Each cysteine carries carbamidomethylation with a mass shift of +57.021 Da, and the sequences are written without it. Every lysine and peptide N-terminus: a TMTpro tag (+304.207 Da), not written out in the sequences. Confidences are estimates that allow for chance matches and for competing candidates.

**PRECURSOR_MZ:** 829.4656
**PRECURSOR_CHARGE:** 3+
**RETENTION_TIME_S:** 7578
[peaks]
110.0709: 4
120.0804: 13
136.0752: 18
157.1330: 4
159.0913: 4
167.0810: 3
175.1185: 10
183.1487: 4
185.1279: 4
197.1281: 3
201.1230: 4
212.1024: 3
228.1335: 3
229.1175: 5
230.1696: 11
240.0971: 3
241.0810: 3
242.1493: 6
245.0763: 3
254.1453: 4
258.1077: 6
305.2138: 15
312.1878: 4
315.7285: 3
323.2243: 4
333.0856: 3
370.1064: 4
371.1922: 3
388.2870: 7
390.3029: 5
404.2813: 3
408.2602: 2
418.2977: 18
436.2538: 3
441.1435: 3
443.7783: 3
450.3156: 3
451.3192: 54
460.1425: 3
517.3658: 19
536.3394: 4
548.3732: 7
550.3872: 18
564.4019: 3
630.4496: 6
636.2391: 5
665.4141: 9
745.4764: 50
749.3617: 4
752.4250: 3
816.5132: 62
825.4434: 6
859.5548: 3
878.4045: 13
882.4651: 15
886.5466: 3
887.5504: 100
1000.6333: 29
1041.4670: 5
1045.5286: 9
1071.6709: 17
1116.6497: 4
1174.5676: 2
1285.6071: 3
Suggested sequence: LVLDAALALQEYGCDVK (prob. 99%)
Modified residues: only the fixed ones; Calculated monoisotopic mass: 2485.3747 Da; Precursor error: +0.1 ppm; Share of listed intensity explained: 76%; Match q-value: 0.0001; Protein match: Alpha-1,3/1,6-mannosyltransferase ALG2 (Alg2, Q9DBE8); Position in protein: 32-48; Protein's organism: Mus musculus; Measured neutral mass: 2485.375 Da; Order not fixed by the main ion series: L9-Q10
Peak labels: 451.3192 = y1 +K; 550.3872 = y2 +V; 665.4141 = y3 +D; 825.4434 = y4 +C; 882.4651 = y5 +G; 1045.5286 = y6 +Y; 1174.5676 = y7 +E; 418.2977 = b1 +L; 517.3658 = b2 +V; 630.4496 = b3 +L; 745.4764 = b4 +D; 816.5132 = b5 +A; 887.5504 = b6 +A; 1000.6333 = b7 +L; 1071.6709 = b8 +A; 1285.6071 = y8-NH3; 390.3029 = a1; 859.5548 = a6; 157.1330 = AL-CO internal; 185.1279 = AL internal; 201.1230 = LD-CO internal; 229.1175 = LD internal; 240.0971 = QE-H2O internal; 242.1493 = LQ internal; 258.1077 = QE internal; 333.0856 = GCD internal; 371.1922 = LQE internal; 136.0752 = imm(Y); 305.2138 = whole tag

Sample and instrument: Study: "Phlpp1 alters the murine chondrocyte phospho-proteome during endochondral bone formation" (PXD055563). Organism(s): Mus musculus. Sample details: material: chondrocytes; extract: total protein (unenriched); fraction: 12. Digest: trypsin. Mass spectrometer: Orbitrap Fusion Lumos.